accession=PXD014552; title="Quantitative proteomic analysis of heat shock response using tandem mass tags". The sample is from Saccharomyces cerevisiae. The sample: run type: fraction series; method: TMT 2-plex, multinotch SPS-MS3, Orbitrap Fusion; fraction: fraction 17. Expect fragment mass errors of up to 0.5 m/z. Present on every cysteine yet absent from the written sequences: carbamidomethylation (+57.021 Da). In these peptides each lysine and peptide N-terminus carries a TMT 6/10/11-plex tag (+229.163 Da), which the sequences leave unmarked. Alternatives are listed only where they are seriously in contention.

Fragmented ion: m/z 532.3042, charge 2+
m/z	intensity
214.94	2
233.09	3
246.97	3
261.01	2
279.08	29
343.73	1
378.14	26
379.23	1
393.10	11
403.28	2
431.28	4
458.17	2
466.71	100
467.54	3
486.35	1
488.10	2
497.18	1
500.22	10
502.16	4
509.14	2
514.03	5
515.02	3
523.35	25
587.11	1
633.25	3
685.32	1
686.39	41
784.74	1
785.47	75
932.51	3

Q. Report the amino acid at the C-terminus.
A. It is leucine or isoleucine (L/I).

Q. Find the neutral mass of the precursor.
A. Taking the proton mass 1.00728 off the m/z and then multiplying by 2 gives 1062.594 Da.

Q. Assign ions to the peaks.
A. 279.08 y2 +M(+15.99)L | 378.14 y3 +V | 633.25 y6 +VGV | 431.28 b2 +SN | 686.39 b5 +VGV | 785.47 b6 +V | 932.51 b7 +M(+15.99) | 261.01 y2-H2O | 502.16 a3 | 523.35 p-H2O²⁺ | 379.23 y3 M+1

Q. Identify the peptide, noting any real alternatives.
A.
* SNVGVVM(+15.99)L	0.99

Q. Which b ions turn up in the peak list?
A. b2, b5, b6 and b7.

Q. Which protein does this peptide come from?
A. Glycylpeptide N-tetradecanoyltransferase (NMT1, P14743), residues 448 to 455.

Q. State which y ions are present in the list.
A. y2, y3 and y6.